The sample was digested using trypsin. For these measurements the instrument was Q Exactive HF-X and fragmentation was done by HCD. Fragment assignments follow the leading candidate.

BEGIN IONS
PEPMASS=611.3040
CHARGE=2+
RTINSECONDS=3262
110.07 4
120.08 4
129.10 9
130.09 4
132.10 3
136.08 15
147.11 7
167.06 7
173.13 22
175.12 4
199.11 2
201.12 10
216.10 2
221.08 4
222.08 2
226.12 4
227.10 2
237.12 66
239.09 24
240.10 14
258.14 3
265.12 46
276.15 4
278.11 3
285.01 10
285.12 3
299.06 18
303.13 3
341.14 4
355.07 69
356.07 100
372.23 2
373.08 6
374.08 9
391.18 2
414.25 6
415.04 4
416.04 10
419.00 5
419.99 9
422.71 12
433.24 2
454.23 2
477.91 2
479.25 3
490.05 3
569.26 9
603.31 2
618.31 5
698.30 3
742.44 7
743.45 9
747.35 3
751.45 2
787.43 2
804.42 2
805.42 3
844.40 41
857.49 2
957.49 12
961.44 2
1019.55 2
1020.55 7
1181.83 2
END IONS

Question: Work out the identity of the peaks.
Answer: 147.11: y1+, 276.15: y2+, 391.18: y3+, 618.31: y5+, 747.35: y6+, 844.40: y7+, 422.71: y7++, 957.49: y8+, 479.25: y8++, 265.12: b2+, 129.10: y1-H2O+, 130.09: y1-NH3+, 258.14: y2-H2O+, 237.12: a2+, 341.14: internal PEN, 454.23: internal LPEN, 569.26: internal PENLD, 698.30: internal PENLDE, 136.08: imm. Y

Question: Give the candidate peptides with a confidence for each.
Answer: TYLPENLDEK (prob. 99%)
Another precursor seems to contribute: TVYNPLVQGTK/2 at m/z 610.34, with 201.12: b2+, 433.24: y4+, 742.44: y7+, 787.43: b7+, 1019.55: y9+